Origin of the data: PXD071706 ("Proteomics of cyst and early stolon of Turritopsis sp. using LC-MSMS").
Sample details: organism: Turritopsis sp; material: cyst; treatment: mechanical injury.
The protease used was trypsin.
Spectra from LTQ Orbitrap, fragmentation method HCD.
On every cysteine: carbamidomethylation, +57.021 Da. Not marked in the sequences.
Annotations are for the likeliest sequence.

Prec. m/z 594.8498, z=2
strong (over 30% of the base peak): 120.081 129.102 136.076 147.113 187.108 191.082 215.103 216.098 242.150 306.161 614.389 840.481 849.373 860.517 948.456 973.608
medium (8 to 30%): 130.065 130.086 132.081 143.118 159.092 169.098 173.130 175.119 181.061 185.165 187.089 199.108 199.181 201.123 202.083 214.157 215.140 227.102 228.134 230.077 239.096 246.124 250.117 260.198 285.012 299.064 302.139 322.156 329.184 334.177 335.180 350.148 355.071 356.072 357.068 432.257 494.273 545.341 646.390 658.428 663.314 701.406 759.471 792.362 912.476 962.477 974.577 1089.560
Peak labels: 175.119 y1+ +R, 432.257 y4+ +LGS, 545.341 y5+ +I, 658.428 y6+ +I, 759.471 y7+ +T, 860.517 y8+ +T, 973.608 y9+ +L, 216.098 b2+ +SQ, 329.184 b3+ +L
Peptide call: SQLTTIILGSR, 99%
PTMs: none
Calculated mass: 1187.6874 Da
Precursor error: -2.0 ppm
Matched intensity: 18%
Backbone bonds with an ion: 7 of 10
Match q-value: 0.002
Order taken from the database: S1-Q2, L8-S10